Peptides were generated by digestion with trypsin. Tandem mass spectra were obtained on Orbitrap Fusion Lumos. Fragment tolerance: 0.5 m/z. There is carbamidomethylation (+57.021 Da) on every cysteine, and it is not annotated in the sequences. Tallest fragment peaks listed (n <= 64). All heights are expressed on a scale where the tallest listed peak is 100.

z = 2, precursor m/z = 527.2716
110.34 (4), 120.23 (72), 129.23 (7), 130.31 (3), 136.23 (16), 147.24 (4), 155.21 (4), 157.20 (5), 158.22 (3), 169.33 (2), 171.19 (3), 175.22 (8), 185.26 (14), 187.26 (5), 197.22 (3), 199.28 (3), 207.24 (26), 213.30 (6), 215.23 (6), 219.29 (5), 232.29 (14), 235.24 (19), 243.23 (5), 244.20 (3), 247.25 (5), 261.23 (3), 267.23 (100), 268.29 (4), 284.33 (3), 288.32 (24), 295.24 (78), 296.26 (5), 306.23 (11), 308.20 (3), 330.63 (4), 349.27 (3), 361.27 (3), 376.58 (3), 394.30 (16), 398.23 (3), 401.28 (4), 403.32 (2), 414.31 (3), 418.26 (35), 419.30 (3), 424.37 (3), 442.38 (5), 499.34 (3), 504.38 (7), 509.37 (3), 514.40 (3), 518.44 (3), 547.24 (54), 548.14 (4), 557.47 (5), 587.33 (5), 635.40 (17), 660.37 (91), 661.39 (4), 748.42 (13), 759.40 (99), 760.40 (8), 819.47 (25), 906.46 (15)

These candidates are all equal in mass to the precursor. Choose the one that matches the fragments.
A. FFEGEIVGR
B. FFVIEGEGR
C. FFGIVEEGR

B
Count the b and y ions that match: 6 for A, 11 for B and 6 for C.

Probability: 99%
Fragment matches: y1-H2O at 157.20, y1 at 175.22, y2-NH3 at 215.23, y2 at 232.29, a2 at 267.23, b2 at 295.24, y3 at 361.27, b3 at 394.30, y4-NH3 at 401.28, y4 at 418.26, y4 M+1 at 419.30, y5 at 547.24, y5 M+1 at 548.14, y6 at 660.37, y6 M+1 at 661.39, y7 at 759.40, y7 M+1 at 760.40, y8 at 906.46